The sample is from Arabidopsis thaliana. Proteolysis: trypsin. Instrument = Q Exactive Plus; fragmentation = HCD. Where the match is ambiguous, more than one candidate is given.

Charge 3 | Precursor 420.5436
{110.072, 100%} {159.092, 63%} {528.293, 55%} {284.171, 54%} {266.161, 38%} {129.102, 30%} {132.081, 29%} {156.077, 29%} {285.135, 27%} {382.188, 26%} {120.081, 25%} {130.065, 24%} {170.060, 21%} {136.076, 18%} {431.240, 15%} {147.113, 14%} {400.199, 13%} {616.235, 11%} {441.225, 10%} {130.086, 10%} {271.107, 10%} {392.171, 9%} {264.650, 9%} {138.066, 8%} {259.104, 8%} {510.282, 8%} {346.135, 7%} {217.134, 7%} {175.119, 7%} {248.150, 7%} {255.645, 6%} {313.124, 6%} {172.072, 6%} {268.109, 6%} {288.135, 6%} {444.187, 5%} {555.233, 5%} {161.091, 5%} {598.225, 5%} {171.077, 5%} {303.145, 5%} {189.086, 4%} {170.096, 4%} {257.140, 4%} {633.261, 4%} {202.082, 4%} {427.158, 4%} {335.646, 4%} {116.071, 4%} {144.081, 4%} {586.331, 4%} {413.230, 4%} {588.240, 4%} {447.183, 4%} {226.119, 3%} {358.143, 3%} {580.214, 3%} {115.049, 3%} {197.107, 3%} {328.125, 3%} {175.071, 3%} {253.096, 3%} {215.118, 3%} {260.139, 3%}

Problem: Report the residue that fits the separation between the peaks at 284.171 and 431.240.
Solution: The difference is 147.069, which corresponds to phenylalanine (F), residue mass 147.068.

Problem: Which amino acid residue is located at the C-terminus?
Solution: K (lysine).

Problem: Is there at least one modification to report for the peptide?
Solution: Modifications to report: none.

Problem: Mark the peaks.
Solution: y1 +K 147.113 | y2 +H 284.171 | y3 +F 431.240 | y4 +P 528.293 | y4(2+) 264.650 | b2 +WT 288.135 | b6 633.261 | y1-H2O 129.102 | y1-NH3 130.086 | y2-H2O 266.161 | y3-H2O 413.230 | y4-H2O 510.282 | b4-H2O 444.187 | b6-NH3 616.235 | a2 260.139 | internal-TS-CO 161.091 | internal-TS-H2O 171.077 | internal-NG 172.072 | internal-SS 175.071 | internal-TS 189.086 | internal-SN 202.082 | internal-FH-CO 257.140 | internal-SNG 259.104 | internal-FH 285.135 | internal-SSNG 346.135 | internal-PFH 382.188 | immonium H 110.072 | immonium F 120.081 | immonium W 159.092

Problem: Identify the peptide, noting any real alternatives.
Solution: WTSSNGVPFHK, probability 0.99

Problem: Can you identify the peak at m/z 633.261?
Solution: The ion b6 gives the peak at m/z 633.261; it corresponds to the first 6 residues (WTSSNG), charge 1+.